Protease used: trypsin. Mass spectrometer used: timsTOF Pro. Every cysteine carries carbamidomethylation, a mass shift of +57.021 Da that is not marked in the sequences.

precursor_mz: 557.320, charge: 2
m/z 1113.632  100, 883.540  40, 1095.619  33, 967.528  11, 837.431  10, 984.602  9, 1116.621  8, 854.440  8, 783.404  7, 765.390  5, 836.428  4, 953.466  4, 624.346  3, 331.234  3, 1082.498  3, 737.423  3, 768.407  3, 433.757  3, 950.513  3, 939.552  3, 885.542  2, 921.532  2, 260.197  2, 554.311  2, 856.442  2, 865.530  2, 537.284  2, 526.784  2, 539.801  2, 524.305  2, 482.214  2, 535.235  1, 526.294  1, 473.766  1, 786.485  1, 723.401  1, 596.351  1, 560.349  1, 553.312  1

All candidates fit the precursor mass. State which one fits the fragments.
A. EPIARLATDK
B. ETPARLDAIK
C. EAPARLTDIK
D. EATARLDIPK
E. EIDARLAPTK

ETPARLDAIK, option B. b and y ions matched: 2 for A, 8 for B, 4 for C, 2 for D and 2 for E.

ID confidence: 99%
Interpreted peaks: 260.20 = y2; 331.23 = y3; 433.76 = y8-NH3(2+); 537.28 = b5-H2O; 553.31 = int. PARLD; 624.35 = int. PARLDA; 765.39 = b7-H2O; 783.40 = b7; 786.49 = y7; 836.43 = b8-H2O; 854.44 = b8; 865.53 = y8-H2O; 883.54 = y8; 950.51 = b9-NH3; 967.53 = b9; 984.60 = y9; 1113.63 = precursor